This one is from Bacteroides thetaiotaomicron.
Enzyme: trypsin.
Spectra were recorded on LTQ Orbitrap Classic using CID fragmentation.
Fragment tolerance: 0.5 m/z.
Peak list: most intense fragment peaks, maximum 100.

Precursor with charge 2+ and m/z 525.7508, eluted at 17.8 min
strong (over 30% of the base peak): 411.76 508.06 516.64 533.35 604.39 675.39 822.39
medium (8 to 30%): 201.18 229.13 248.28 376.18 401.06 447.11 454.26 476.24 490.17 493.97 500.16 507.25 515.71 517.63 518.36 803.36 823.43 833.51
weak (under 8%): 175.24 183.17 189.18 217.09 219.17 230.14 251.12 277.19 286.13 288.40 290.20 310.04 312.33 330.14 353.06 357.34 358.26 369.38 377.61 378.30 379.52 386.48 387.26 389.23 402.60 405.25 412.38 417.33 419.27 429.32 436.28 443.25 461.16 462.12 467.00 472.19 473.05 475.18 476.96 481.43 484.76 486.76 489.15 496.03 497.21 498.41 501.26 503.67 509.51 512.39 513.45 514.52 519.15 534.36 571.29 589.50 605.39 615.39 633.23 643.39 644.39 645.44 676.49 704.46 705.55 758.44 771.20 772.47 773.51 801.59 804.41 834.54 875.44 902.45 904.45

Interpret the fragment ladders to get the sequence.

Converting the precursor at m/z 525.7508 (2+) to neutral mass gives 1049.487 Da.

From the C-terminus, the y series, with water plus one proton (19.018) as its origin:
y2 248.28: +229.26 = tentatively D + N, or K/Q + T, order unknown
y4 436.28: +188.00 = tentatively G + M, or S + T, order unknown
y5 533.35: +97.07 = P
y6 604.39: +71.04 = A
y7 675.39: +71.00 = A
y8 822.39: +147.00 = maybe F, or M(+15.99)
How far from the last y ion to MH+? 228.10 = tentatively D + L/I, or E + V, or M + P, or N + N, order unknown

The b-ion series, read from the N-terminus, with a start of 1.007 (one proton):
b2 229.13: +228.12 = tentatively D + L/I, or E + V, or M + P, or N + N, order unknown
b3 376.18: +147.05 = maybe F, or M(+15.99)
b4 447.11: +70.93 = A
b5 518.36: +71.25 = A
b6 615.39: +97.03 = P
b8 803.36: +187.97 = tentatively G + M, or S + T, order unknown
b9 904.45: +101.09 = T
Taking water and the last b ion from MH+ leaves 128.03 = K/Q

Combined: {228.12}{147.05}AAP{187.97}T(K/Q). These steps give only the mass of each gap.

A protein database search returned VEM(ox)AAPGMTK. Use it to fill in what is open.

Gap 228.12 -> VE (228.111)
Gap 147.05 -> M(ox) (147.035)
Gap 187.97 -> GM (188.062)
Its calculated mass is 1049.489 Da, and the precursor gives 1049.487.

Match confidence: 99%
Ions assigned: 822.39 [y8], 411.76 [y8^2+], 675.39 [y7], 516.64 [p-H2O^2+], 604.39 [y6], 533.35 [y5], 229.13 [b2], 518.36 [b5], 500.16 [b5-H2O], 476.24 [y9^2+], 376.18 [b3], 447.11 [b4], 803.36 [b8], 201.18 [a2], 248.28 [y2], 823.43 [y8 13C], 676.49 [y7 13C], 358.26 [b3-H2O], 904.45 [b9], 605.39 [y6 13C], 436.28 [y4], 534.36 [y5 13C], 615.39 [b6], 501.26 [b5-H2O 13C]